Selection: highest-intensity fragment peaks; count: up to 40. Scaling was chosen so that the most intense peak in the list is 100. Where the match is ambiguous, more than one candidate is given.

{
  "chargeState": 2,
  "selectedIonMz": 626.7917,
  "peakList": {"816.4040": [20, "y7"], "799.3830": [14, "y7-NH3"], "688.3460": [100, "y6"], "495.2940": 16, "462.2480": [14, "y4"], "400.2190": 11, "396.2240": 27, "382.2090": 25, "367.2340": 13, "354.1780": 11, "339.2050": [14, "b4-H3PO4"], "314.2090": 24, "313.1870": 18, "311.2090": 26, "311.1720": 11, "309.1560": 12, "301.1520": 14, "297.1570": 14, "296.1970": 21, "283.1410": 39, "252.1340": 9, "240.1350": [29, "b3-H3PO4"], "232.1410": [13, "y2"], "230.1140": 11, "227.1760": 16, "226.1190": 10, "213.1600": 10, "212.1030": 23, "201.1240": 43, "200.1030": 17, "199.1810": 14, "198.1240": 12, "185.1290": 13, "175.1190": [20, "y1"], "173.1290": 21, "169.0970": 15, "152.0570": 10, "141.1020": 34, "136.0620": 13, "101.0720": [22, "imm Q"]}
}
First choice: LGS(ph)VQPEMVGR
How sure: 0.99
Competing matches: none found
Elemental formula: C49H86N15O19PS
Monoisotopic mass: 1251.5683 Da
Cleavages seen: 5 of 10
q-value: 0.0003
Source protein: Uncharacterized protein (NCU05265, Q7S8C0)
Location: 885-895
Residues whose order the peaks leave open: L1-V4, P6-E7, M8-V9

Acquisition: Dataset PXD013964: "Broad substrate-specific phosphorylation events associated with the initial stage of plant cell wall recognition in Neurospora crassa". The analysed material came from Neurospora crassa. For digestion, trypsin was used. Mass spectrometer used: Q Exactive.